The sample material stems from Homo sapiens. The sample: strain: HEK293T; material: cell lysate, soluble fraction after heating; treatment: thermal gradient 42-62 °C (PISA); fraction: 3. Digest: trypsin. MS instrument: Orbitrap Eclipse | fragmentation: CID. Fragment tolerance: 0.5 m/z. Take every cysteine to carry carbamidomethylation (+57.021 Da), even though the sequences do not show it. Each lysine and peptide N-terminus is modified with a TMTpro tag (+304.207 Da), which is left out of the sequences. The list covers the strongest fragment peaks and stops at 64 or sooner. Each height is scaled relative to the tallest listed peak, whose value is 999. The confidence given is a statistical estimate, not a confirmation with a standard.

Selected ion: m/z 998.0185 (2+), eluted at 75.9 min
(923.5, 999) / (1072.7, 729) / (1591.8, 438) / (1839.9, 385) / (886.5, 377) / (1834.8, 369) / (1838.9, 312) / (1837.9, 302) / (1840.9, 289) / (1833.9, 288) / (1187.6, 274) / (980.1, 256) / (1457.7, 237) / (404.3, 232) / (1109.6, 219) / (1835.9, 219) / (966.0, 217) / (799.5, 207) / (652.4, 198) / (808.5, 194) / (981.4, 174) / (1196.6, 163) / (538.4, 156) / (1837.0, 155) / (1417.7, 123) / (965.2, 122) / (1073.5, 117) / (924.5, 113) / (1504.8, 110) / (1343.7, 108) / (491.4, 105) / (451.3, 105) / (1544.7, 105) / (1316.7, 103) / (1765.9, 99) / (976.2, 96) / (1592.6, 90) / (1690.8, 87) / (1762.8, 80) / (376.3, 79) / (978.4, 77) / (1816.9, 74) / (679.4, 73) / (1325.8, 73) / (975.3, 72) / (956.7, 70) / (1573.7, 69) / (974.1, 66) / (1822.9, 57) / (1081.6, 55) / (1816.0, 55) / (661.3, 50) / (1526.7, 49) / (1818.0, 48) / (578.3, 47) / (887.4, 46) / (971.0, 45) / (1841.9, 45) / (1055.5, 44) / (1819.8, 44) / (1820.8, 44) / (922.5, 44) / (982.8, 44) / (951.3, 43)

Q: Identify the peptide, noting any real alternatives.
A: VSSTEDWSFNSK (very strong, 99%)

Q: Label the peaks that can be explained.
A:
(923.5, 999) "b6" / (1072.7, 729) "y6" / (1591.8, 438) "y11" / (1839.9, 385) "unassigned" / (886.5, 377) "y5" / (1834.8, 369) "unassigned" / (1838.9, 312) "unassigned" / (1837.9, 302) "unassigned" / (1840.9, 289) "unassigned" / (1833.9, 288) "unassigned" / (1187.6, 274) "y7" / (980.1, 256) "unassigned" / (1457.7, 237) "b10" / (404.3, 232) "b1" / (1109.6, 219) "b7" / (1835.9, 219) "unassigned" / (966.0, 217) "unassigned" / (799.5, 207) "y4" / (652.4, 198) "y3" / (808.5, 194) "b5" / (981.4, 174) "unassigned" / (1196.6, 163) "b8" / (538.4, 156) "y2" / (1837.0, 155) "unassigned" / (1417.7, 123) "y9" / (965.2, 122) "unassigned" / (1073.5, 117) "y6 iso1" / (924.5, 113) "b6 iso1" / (1504.8, 110) "y10" / (1343.7, 108) "b9" / (491.4, 105) "b2" / (451.3, 105) "y1" / (1544.7, 105) "b11" / (1316.7, 103) "y8" / (1765.9, 99) "unassigned" / (976.2, 96) "unassigned" / (1592.6, 90) "y11 iso1" / (1690.8, 87) "unassigned" / (1762.8, 80) "unassigned" / (376.3, 79) "a1" / (978.4, 77) "unassigned" / (1816.9, 74) "unassigned" / (679.4, 73) "b4" / (1325.8, 73) "b9-H2O" / (975.3, 72) "unassigned" / (956.7, 70) "unassigned" / (1573.7, 69) "y11-H2O" / (974.1, 66) "unassigned" / (1822.9, 57) "unassigned" / (1081.6, 55) "a7" / (1816.0, 55) "unassigned" / (661.3, 50) "b4-H2O" / (1526.7, 49) "b11-H2O" / (1818.0, 48) "unassigned" / (578.3, 47) "b3" / (887.4, 46) "y5 iso1" / (971.0, 45) "unassigned" / (1841.9, 45) "unassigned" / (1055.5, 44) "y6-NH3" / (1819.8, 44) "unassigned" / (1820.8, 44) "unassigned" / (922.5, 44) "unassigned" / (982.8, 44) "unassigned" / (951.3, 43) "unassigned"

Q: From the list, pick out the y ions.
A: y1, y2, y3, y4, y5, y6, y7, y8, y9, y10 and y11.

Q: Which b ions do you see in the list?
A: b1, b2, b3, b4, b5, b6, b7, b8, b9, b10 and b11.